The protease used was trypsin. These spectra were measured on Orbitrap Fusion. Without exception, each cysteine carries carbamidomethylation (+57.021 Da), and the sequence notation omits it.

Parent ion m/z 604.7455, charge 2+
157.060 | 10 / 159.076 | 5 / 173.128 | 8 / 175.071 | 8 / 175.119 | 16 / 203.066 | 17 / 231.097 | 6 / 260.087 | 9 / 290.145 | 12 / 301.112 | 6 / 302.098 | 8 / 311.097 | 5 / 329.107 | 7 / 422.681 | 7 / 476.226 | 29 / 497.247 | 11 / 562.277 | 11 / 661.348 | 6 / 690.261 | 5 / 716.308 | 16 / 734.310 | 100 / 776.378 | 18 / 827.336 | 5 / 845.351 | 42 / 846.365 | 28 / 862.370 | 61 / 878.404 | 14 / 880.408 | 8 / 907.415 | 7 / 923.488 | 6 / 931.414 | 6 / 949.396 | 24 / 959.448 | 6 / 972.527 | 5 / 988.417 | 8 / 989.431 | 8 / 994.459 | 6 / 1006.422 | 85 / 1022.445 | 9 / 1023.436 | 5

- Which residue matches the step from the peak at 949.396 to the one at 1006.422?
  The gap equals 57.026 and corresponds to glycine (G), which has a residue mass of 57.021.

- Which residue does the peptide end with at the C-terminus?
  Arginine [R].

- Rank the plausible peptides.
  * SDGSQEEWDR | 0.99

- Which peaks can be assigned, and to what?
  y1 = 175.119, y2 = 290.145, y3 = 476.226, y5 = 734.310, y6 = 862.370, y7 = 949.396, y8 = 1006.422, b2 = 203.066, b3 = 260.087, y6-H2O++ = 422.681, y8-H2O = 988.417, b4-H2O = 329.107, a2 = 175.071

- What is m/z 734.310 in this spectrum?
  The peak at m/z 734.310 is the ion y5, which here means the last 5 residues (EEWDR), charge 1+.

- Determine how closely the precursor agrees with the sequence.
  Theory gives m/z 604.7444; the error is then +1.9 ppm.

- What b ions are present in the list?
  b2 and b3.

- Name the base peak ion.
  You are looking at y5 at m/z 734.310, which corresponds to the last 5 residues (EEWDR), charge 1+.